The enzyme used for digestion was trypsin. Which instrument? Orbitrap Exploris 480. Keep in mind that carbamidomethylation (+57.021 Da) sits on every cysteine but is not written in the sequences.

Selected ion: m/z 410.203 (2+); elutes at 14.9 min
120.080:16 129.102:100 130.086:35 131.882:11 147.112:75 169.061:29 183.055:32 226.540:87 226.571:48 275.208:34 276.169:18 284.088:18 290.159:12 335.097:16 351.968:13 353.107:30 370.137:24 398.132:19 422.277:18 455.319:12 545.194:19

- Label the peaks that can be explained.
  147.112 [y(1) +K] | 275.208 [y(2) +K] | 422.277 [y(3) +F] | 169.061 [b(2) +[-17.0265]-QG] | 284.088 [b(3) +D] | 398.132 [b(4) +N] | 545.194 [b(5) +F] | 129.102 [y(1)-H2O] | 130.086 [y(1)-NH3] | 370.137 [a(4)] | 120.080 [Imm-F]

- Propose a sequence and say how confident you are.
  [-17.0265]-QGDNFKK
Estimated probability: 99%

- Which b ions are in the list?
  b2, b3, b4 and b5.

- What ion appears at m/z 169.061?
  Assignment for m/z 169.061: b(2), i.e. the first 2 residues (QG), charge 1+.

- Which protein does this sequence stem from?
  Peptide ABC transporter substrate-binding protein (JM64_07280, A0A172T478, Fervidobacterium pennivorans), residues 525 to 531; number of other genes with the same peptide: 3.